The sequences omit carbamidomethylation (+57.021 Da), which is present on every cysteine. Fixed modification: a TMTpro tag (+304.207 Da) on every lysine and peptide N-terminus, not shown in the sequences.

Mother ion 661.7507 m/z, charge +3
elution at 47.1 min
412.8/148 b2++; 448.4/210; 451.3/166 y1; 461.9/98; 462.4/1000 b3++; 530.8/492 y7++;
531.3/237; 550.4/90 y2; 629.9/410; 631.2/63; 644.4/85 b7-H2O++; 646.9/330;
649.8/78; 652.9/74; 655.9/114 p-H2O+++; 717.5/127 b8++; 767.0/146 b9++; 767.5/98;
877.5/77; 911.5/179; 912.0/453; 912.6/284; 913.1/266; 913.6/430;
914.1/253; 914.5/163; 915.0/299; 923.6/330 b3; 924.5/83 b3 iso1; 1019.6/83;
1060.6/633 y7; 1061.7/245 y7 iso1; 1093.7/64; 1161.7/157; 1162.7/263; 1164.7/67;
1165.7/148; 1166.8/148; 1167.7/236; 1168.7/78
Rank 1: SKVPPSTQVK
Confidence: probable, 90%
Alternative assignments: n/a
Modifications: only the fixed ones
Formula: C71[13C]21H158N16[15N]6O24
Monoisotopic mass: 1982.2346 Da
Bonds covered: 4 of 9
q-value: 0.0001
Taxon: Homo sapiens
Neutral mass: 1982.230 Da
Residues whose order the peaks leave open: S1-K2, P4-Q8

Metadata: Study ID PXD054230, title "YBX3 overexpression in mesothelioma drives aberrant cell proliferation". The sample was sourced from Homo sapiens. Conditions of this sample: material: cultured cells; mixed conditions: mesothelioma patient-derived cell lines 7T, 8T, 13T and healthy primary control cells. Proteins were digested with trypsin. The spectra come from Orbitrap Fusion Lumos, and fragmentation was by CID. Low-resolution MS/MS; allow 0.5 m/z on fragment masses.